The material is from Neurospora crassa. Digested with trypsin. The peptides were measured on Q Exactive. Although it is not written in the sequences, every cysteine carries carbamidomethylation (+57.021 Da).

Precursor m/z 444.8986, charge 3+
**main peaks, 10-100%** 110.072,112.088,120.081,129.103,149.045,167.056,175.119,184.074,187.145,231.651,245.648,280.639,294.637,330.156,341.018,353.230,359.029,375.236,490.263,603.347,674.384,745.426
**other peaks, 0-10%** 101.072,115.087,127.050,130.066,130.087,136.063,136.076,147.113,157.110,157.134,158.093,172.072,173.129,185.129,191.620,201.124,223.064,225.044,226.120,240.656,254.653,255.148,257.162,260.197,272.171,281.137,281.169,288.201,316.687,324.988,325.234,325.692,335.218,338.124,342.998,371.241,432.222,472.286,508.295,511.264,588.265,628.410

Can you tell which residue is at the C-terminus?
R, that is, arginine.

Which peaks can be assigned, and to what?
{"110.072": "imm. H", "112.088": "imm. R-NH3", "157.110": "y(1)-H2O", "157.134": "int. AI-CO", "158.093": "y(1)-NH3", "173.129": "int. TV-CO", "175.119": "y(1)", "185.129": "int. AI", "201.124": "int. TV", "245.648": "b(4)-H3PO4(2+)", "257.162": "y(2)-NH3", "281.169": "b(5)-H3PO4(2+)", "294.637": "b(4)(2+)", "316.687": "b(6)-H3PO4(2+)", "330.156": "b(5)(2+)", "338.124": "b(2)", "353.230": "b(3)-H3PO4", "375.236": "y(3)", "490.263": "y(4)", "588.265": "b(4)", "603.347": "y(5)", "674.384": "y(6)", "745.426": "y(7)"}

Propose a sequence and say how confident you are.
RT[Phospho]LHAAIDTVR
Est. probability: 99%